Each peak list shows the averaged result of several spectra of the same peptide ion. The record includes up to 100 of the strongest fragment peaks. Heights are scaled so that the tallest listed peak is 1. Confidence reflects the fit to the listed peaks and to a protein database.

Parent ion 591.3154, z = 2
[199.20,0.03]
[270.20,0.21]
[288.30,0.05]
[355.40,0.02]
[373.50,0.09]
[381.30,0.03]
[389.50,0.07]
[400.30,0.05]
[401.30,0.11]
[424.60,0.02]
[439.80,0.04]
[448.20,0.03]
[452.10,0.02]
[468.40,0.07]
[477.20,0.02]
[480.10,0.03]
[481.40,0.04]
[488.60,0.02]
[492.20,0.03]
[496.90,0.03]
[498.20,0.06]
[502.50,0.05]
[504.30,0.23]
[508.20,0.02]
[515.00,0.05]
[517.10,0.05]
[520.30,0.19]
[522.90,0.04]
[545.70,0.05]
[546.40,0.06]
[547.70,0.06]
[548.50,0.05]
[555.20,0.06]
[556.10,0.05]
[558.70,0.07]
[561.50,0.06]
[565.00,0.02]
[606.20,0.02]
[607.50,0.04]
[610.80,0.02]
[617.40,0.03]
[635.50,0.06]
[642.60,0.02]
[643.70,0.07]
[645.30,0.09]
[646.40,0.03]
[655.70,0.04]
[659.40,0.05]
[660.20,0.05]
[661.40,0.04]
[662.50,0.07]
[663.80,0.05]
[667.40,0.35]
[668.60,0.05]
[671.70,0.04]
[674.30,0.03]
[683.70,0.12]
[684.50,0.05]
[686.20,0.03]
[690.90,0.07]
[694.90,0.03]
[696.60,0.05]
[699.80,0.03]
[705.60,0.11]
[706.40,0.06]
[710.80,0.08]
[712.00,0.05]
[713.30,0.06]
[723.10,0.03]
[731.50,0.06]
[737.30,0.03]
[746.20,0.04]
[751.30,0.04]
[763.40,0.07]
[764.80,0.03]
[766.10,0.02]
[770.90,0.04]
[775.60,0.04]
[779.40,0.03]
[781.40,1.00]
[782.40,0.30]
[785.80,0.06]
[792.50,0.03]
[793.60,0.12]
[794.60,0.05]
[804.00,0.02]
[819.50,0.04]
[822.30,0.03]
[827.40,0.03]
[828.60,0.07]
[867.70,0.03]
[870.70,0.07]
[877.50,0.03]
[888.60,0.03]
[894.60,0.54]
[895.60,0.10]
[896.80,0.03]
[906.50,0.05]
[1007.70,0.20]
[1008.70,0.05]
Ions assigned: 270.20 -> b3-H2O+, 288.30 -> b3+, 373.50 -> a4+, 389.50 -> y3+, 401.30 -> b4+, 504.30 -> y8++, 520.30 -> y4+, 645.30 -> b6-NH3+, 646.40 -> b6-NH3+ M+1, 662.50 -> b6+, 667.40 -> y5+, 668.60 -> y5+ M+1, 781.40 -> y6+, 782.40 -> y6+ M+1, 793.60 -> b7+, 794.60 -> b7+ M+1, 888.60 -> b8-H2O+, 894.60 -> y7+, 895.60 -> y7+ M+1, 906.50 -> b8+, 1007.70 -> y8+, 1008.70 -> y8+ M+1
Proposed peptide: SSLINFMLEK (prob. 99%)
Modified residues: none | Elemental formula: C53H88N12O16S | Calculated mass: 1180.6162 Da | Explained intensity: 54% | Cleavages seen: 7 of 9 | Protein match: Putative zinc protease mug138 (mug138, O14077)

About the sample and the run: Organism: Schizosaccharomyces pombe. Fragmentation by CID. The fragment scans are low resolution (about ±0.5 m/z).